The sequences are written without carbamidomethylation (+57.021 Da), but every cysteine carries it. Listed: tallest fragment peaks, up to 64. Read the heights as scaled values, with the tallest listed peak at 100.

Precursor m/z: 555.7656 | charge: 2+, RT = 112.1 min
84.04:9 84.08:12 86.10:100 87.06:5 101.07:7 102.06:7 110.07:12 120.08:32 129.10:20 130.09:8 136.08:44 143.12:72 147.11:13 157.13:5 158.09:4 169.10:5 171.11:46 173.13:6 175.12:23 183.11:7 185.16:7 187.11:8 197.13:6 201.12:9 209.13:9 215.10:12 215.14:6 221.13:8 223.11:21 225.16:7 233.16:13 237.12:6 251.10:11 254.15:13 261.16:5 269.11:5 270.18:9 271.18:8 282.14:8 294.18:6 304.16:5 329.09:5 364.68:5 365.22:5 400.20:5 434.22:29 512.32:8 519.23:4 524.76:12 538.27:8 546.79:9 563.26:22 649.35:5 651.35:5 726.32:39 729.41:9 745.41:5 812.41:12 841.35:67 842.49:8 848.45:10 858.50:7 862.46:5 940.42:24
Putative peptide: GLVDYEGAMR
Match probability: 99%
Elemental formula: C47H75N13O16S
Monoisotopic mass: 1109.5175 Da
Share of listed intensity explained: 56%
Bond coverage: 6 of 9
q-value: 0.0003
Neutral mass: 1109.517 Da
Interpreted peaks:
84.04 9 imm(E-H2O)
84.08 12 unknown
86.10 100 imm(L/I)
87.06 5 unknown
101.07 7 unknown
102.06 7 imm(E)
110.07 12 unknown
120.08 32 unknown
129.10 20 unknown
130.09 8 unknown
136.08 44 imm(Y)
143.12 72 a2
147.11 13 unknown
157.13 5 unknown
158.09 4 y1-NH3
169.10 5 unknown
171.11 46 b2
173.13 6 unknown
175.12 23 y1
183.11 7 unknown
185.16 7 unknown
187.11 8 int VD-CO
197.13 6 unknown
201.12 9 unknown
209.13 9 unknown
215.10 12 int VD
215.14 6 unknown
221.13 8 unknown
223.11 21 unknown
225.16 7 unknown
233.16 13 unknown
237.12 6 unknown
251.10 11 unknown
254.15 13 unknown
261.16 5 unknown
269.11 5 unknown
270.18 9 b3
271.18 8 unknown
282.14 8 unknown
294.18 6 unknown
304.16 5 unknown
329.09 5 unknown
364.68 5 unknown
365.22 5 unknown
400.20 5 unknown
434.22 29 y4
512.32 8 unknown
519.23 4 unknown
524.76 12 unknown
538.27 8 unknown
546.79 9 unknown
563.26 22 y5
649.35 5 unknown
651.35 5 unknown
726.32 39 y6
729.41 9 unknown
745.41 5 unknown
812.41 12 unknown
841.35 67 y7
842.49 8 unknown
848.45 10 unknown
858.50 7 unknown
862.46 5 unknown
940.42 24 y8

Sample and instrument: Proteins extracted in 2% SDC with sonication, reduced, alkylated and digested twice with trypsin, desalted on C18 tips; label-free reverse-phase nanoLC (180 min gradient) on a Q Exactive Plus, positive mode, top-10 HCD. Sample conditions: organism: Synechococcus; treatment: cyanophage infection. Protein digestion was performed with trypsin. Peptide fragmentation: HCD.